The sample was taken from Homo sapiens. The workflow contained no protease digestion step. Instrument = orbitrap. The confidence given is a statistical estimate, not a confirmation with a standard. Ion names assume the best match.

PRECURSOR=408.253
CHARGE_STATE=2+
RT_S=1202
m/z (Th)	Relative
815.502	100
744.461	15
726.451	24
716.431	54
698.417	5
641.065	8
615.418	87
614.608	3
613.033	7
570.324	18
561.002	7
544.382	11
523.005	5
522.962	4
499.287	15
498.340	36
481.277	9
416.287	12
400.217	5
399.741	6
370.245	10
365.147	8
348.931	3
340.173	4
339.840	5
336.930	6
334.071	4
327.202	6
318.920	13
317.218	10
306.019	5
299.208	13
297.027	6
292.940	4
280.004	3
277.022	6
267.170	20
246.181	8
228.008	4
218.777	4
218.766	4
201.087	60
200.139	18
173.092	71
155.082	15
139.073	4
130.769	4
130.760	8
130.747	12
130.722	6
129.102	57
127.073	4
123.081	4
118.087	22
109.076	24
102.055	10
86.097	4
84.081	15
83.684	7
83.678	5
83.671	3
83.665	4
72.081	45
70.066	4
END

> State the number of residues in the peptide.
Its length is 8 residues.

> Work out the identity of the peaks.
118.087,y(1) +V
246.181,y(2) +K
317.218,y(3) +A
416.287,y(4) +V
544.382,y(5) +K
615.418,y(6) +A
744.461,y(7) +E
201.087,b(2) +AE
400.217,b(4) +AK
499.287,b(5) +V
570.324,b(6) +A
698.417,b(7) +K
299.208,y(3)-H2O
726.451,y(7)-H2O
481.277,b(5)-H2O
173.092,a(2)
399.741,parent-NH3²⁺
815.502,parent
200.139,internal AK
370.245,internal AKVA
72.081,imm. V
84.081,imm. K-NH3
102.055,imm. E

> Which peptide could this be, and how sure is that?
1) AEAKVAKV, 99%

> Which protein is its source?
Periaxin (PRX, Q9BXM0), residues 373 to 380.

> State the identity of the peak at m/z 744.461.
The ion y(7) gives the peak at m/z 744.461; it corresponds to the last 7 residues (EAKVAKV), charge 1+.

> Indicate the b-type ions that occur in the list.
b2, b4, b5, b6 and b7.